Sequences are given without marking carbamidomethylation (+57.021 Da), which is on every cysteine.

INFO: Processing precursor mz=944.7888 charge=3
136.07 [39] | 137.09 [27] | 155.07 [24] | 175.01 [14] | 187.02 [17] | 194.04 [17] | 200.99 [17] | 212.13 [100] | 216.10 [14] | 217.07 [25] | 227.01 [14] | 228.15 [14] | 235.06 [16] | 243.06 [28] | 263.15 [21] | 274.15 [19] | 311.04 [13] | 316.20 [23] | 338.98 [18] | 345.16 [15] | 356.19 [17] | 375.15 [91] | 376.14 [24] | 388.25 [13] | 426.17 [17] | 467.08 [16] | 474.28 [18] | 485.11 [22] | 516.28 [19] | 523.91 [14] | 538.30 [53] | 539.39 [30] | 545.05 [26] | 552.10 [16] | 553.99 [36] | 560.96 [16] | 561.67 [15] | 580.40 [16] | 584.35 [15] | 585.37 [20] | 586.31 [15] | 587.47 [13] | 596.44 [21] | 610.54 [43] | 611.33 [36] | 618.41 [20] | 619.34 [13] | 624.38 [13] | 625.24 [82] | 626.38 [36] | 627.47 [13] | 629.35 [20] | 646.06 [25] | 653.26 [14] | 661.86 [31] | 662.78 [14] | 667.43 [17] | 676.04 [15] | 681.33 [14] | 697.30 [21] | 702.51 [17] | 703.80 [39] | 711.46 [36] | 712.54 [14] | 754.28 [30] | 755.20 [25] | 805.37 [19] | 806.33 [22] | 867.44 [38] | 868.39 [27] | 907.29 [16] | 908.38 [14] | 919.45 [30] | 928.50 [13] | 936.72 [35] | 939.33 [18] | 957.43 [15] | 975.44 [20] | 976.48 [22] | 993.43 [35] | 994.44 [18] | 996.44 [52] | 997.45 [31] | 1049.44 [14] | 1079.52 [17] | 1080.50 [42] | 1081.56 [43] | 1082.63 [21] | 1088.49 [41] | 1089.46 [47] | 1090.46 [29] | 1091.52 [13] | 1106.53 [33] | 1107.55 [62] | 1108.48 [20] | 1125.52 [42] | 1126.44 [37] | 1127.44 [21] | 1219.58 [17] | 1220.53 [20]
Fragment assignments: y2 = 212.13, y3 = 375.15, y5 = 625.24, y4 = 538.30, y8 = 996.44, b10++ = 610.54, y9 = 1125.52, b9-H2O = 1088.49, immonium Y = 136.07, y7 = 867.44, y9 isotope = 1126.44, b9++ = 553.99, y5 isotope = 626.38, b12++ = 711.46, b8 = 993.43, b9 = 1106.53, y8 isotope = 997.45, y6 = 754.28, y7 isotope = 868.39, y1 = 155.07, b2 = 263.15, b8-H2O = 975.44, b6 = 805.37, b8 isotope = 994.44, b12-H2O++ = 702.51, b10 = 1219.58, b11++ = 676.04
Match: VYLEHYTSILMAASQEELESYYGK[Label:13C(6)15N(2)]
P(correct): 0.99
Alternative assignments: n/a
Molecular formula: C122[13C]6H190N26[15N]2O42S
Theoretical neutral mass: 2831.3455 Da
Mass error: -0.3 ppm
Matched intensity: 40%
Protein match: Diphthine methyl ester synthase (DPH5, P32469)
Location: 29-52
Protein's organism: Saccharomyces cerevisiae
Measured neutral mass: 2831.345 Da
Residues the ladder does not order: V1-Y2, L3-Y6, T7-S8, A13-Q15

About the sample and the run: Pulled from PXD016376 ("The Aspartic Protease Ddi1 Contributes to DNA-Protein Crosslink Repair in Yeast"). The sample was prepared from Saccharomyces cerevisiae. Conditions of this sample: material: chromatin fraction. Cleavage enzyme: trypsin. The spectra come from Orbitrap Fusion, and fragmentation was by HCD. Fragment masses are of low resolution, good to about 0.5 m/z.